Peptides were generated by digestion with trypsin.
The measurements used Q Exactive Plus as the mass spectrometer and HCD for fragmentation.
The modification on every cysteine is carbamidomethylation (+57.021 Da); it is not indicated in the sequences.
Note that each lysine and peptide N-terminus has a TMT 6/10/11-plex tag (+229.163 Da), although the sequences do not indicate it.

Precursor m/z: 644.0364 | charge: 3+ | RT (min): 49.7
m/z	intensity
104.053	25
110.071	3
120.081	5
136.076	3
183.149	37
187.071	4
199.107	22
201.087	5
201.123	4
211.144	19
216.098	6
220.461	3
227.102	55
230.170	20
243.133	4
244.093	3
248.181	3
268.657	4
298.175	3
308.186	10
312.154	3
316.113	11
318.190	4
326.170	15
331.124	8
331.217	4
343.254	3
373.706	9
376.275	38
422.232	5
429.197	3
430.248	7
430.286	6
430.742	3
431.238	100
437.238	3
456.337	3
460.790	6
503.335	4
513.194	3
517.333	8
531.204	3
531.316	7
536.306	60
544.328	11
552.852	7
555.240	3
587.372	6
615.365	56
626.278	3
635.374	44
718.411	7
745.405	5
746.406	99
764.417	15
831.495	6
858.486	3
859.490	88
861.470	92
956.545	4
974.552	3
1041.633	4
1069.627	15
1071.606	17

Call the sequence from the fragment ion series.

Precursor (3+) at m/z 644.0364: neutral mass 1929.087 Da.

Start at 19.018 (water plus a proton) and follow the y series from the C-terminus:
y1 376.275: +357.257 = K(+229.16)
y2 536.306: +160.031 = C(+57.02)
y3 635.374: +99.068 = V
y4 764.417: +129.043 = E
y5 861.470: +97.053 = P
y6 974.552: +113.082 = L/I
y7 1071.606: +97.054 = P
The last y ion falls 858.49 short of MH+, which corresponds to a stretch of undetermined residues

Stepping through the b ions from the N-terminus, beginning from a proton (1.007):
b1 331.217: +330.210 = T with the terminal +229.16
b2 430.286: +99.069 = V
b3 544.328: +114.042 = N
b4 615.365: +71.037 = A
b5 746.406: +131.041 = M
b6 859.490: +113.084 = L/I
b7 956.545: +97.055 = P
b8 1069.627: +113.082 = L/I

With a calculated mass of 1929.083 Da, TVNAMLPLPEVCK is the matched peptide. The masses do not tell L from I, so that choice is not read from the ladders.

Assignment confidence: very strong
What each peak is: 431.238 y5++; 746.406 b5; 861.470 y5; 859.490 b6; 536.306 y2; 615.365 b4; 227.102 internal-PE; 635.374 y3; 376.275 y1; 183.149 internal-LP-CO; 104.053 M immonium; 199.107 internal-PE-CO; 230.170 cleaved tag; 211.144 internal-LP; 1071.606 y7; 326.170 internal-PEV; 764.417 y4; 1069.627 b8; 544.328 b3; 373.706 y4-H2O++; 718.411 a5; 831.495 a6; 430.286 b2; 587.372 a4; 422.232 y5-H2O++; 331.217 b1; 318.190 y3++; 268.657 y2++; 956.545 b7; 1041.633 a8; 437.238 internal-PLPE; 974.552 y6